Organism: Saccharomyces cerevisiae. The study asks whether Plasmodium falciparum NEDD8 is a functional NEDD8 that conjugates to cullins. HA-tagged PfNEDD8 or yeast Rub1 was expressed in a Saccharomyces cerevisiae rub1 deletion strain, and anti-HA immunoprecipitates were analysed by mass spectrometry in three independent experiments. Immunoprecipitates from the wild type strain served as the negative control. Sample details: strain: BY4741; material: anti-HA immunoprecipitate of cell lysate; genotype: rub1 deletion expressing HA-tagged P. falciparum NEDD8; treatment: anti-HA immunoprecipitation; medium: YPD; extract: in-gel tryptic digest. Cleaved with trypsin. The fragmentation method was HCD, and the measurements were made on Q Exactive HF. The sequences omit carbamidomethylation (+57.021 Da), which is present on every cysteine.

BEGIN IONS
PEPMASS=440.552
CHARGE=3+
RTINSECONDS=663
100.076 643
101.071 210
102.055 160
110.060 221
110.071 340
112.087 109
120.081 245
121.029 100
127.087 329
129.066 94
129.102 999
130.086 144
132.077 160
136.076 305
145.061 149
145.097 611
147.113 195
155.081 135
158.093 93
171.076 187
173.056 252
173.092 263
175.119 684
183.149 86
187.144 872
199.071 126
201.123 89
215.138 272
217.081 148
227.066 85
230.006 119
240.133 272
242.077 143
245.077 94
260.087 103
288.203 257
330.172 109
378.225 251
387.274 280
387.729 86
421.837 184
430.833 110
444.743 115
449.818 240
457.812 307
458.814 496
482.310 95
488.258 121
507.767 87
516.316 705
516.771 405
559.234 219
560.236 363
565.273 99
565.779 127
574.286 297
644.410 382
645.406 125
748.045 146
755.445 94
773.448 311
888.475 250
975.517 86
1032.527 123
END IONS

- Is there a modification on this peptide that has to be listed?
  None to report.

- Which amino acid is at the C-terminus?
  Residue: arginine (R).

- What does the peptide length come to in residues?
  The peptide is 12 residues long.

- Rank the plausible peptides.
  #1 ATDGSDEKEVLR 99%

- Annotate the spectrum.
  175.119 (y1), 288.203 (y2), 387.274 (y3), 516.316 (y4), 644.410 (y5), 773.448 (y6), 888.475 (y7), 444.743 (y7^2+), 975.517 (y8), 488.258 (y8^2+), 1032.527 (y9), 516.771 (y9^2+), 574.286 (y10^2+), 173.092 (b2), 158.093 (y1-NH3), 755.445 (y6-H2O), 378.225 (y6-H2O^2+), 507.767 (y9-H2O^2+), 565.273 (y10-H2O^2+), 565.779 (y10-NH3^2+), 155.081 (b2-H2O), 145.097 (a2), 242.077 (int. DGS-H2O), 260.087 (int. DGS), 102.055 (immonium E), 112.087 (immonium R-NH3)

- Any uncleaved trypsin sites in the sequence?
  Missed after K8; count 1.

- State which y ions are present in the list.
  y1, y2, y3, y4, y5, y6, y7, y8, y9 and y10.